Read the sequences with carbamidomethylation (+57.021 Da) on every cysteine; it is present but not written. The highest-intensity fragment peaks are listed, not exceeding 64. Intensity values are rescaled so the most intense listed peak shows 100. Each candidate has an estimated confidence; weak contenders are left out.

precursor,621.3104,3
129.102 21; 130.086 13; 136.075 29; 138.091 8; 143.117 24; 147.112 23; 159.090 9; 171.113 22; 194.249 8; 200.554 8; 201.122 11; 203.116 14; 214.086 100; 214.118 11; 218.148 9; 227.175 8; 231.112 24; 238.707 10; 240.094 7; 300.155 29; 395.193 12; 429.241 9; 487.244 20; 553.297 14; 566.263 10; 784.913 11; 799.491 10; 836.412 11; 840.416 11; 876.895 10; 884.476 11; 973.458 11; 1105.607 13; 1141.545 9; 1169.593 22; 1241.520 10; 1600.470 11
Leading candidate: FM[Oxidation]GIEVPVHTGAEM[Oxidation]LAK
Reliability: 90%
Calculated mass: 1860.9114 Da; Mass error: -1.1 ppm; Explained intensity: 31%; Bonds covered: 5 of 16; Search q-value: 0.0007; From protein: KDO2-lipid IV(A) lauroyltransferase (SAMN05444388_11431, A0A1M5UKN0); Order not shown by the fragments: F1-V6, P7-V8, T10-L15
Labelled peaks:
129.102 21 y1-H2O; 130.086 13 y1-NH3; 136.075 29 ?; 138.091 8 ?; 143.117 24 ?; 147.112 23 y1; 159.090 9 ?; 171.113 22 ?; 194.249 8 ?; 200.554 8 ?; 201.122 11 y2-NH3; 203.116 14 ?; 214.086 100 ?; 214.118 11 ?; 218.148 9 y2; 227.175 8 ?; 231.112 24 b2-CH4SO; 238.707 10 ?; 240.094 7 ?; 300.155 29 internal GIE; 395.193 12 ?; 429.241 9 ?; 487.244 20 y9^2; 553.297 14 ?; 566.263 10 ?; 784.913 11 ?; 799.491 10 ?; 836.412 11 y8; 840.416 11 ?; 876.895 10 ?; 884.476 11 ?; 973.458 11 ?; 1105.607 13 ?; 1141.545 9 ?; 1169.593 22 y11; 1241.520 10 ?; 1600.470 11 ?

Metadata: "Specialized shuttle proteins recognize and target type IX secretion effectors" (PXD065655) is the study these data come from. The biological source of the sample is Flavobacterium johnsoniae. Experimental condition: strain: CJ1827 (streptomycin-resistant derivative of ATCC 17061); material: cell lysate; medium: Casitone Yeast Extract (CYE); extract: anti-GFP co-immunoprecipitation after DSSO cross-linking. The peptides come from proteins digested with trypsin. Instrument: Q Exactive Plus. Fragment m/z values are singly charged equivalents where a charge could be assigned, and as recorded otherwise.